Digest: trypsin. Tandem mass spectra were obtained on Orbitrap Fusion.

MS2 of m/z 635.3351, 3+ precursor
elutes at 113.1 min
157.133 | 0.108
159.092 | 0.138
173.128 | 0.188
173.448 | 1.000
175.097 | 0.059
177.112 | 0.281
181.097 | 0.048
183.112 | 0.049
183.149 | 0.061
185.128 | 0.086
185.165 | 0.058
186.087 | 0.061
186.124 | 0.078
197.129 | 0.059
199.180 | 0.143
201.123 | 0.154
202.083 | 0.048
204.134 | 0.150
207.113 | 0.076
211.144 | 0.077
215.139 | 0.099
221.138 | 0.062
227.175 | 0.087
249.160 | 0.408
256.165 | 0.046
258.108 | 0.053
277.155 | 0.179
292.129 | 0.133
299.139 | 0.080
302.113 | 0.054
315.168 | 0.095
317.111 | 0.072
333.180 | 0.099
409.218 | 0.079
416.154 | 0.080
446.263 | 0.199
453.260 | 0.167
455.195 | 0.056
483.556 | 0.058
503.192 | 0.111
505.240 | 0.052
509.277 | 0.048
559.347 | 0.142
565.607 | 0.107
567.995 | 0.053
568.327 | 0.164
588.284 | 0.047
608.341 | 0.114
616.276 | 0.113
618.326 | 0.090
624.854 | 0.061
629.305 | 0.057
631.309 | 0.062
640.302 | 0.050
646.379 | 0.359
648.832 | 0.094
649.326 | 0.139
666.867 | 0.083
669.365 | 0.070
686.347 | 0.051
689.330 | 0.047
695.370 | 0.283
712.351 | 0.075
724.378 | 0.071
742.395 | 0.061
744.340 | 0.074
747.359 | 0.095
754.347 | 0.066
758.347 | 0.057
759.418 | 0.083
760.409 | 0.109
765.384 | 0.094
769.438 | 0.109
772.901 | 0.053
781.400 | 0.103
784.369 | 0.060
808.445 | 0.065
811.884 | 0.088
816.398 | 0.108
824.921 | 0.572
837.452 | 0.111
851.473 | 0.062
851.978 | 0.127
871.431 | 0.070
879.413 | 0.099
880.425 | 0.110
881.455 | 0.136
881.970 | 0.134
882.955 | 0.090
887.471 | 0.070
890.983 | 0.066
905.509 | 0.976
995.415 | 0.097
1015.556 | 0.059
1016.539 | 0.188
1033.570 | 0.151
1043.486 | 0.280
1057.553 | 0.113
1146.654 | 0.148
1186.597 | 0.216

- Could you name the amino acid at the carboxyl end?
  Lysine, symbol K.

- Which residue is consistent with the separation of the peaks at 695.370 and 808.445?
  The peaks are 113.075 apart, matching leucine or isoleucine (L/I) with residue mass 113.084.

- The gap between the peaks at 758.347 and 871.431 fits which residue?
  The peaks are 113.084 apart, matching leucine or isoleucine (L/I) with residue mass 113.084.

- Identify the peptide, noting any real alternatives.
  1. AAISNDWLQPLSGEFKK [0.99]

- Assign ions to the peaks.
  159.092 W immonium, 256.165 b3, 315.168 int(ISN), 317.111 int(SND), 416.154 int(NDW), 453.260 y8^2+, 503.192 int(SNDW), 608.341 y5, 631.309 int(PLSGEF), 666.867 y11^2+, 695.370 y6, 724.378 y12^2+, 758.347 b7, 772.901 y13-NH3^2+, 781.400 y13^2+, 808.445 y7, 816.398 y14-NH3^2+, 824.921 y14^2+, 871.431 b8, 881.455 y15^2+, 905.509 y8, 1015.556 y9-H2O, 1016.539 y9-NH3, 1033.570 y9, 1146.654 y10

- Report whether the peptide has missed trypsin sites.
  The peptide has 1, after K16.

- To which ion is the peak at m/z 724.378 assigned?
  The peak at m/z 724.378 belongs to y12^2+, i.e. the last 12 residues (DWLQPLSGEFKK), charge 2+.

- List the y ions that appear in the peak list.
  y5, y6, y7, y8, y9, y10, y11, y12, y13, y14 and y15.